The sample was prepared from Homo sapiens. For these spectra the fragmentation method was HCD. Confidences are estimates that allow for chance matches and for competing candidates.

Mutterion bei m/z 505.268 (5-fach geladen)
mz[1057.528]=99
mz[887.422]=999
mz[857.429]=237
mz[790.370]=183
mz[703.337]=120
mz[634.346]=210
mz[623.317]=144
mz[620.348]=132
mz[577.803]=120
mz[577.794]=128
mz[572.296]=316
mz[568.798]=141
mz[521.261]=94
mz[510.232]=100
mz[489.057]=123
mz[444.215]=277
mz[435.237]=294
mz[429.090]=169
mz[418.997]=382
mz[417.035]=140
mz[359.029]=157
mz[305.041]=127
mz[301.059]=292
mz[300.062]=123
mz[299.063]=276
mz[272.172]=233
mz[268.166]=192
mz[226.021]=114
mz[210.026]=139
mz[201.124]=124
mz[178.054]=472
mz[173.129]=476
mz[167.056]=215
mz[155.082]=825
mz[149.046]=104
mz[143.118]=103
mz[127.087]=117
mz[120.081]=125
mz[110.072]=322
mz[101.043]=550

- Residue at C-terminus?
  Arginine, symbol R.

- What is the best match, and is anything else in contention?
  {"SLDGHLPHPSLITPGLPSMHYPR": 0.99}

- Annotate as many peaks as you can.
  y2	272.172
y3	435.237
y4	572.296
y5	703.337
y6	790.370
y7	887.422
y7(2+)	444.215
y9	1057.528
y10(2+)	577.794
b2	201.124
b5	510.232
b6	623.317
b8	857.429
b10(2+)	521.261
b11(2+)	577.803
b12(2+)	634.346
b11-H2O(2+)	568.798
a2	173.129
internal PG-CO	127.087
internal PG	155.082
internal PGL	268.166
immonium H	110.072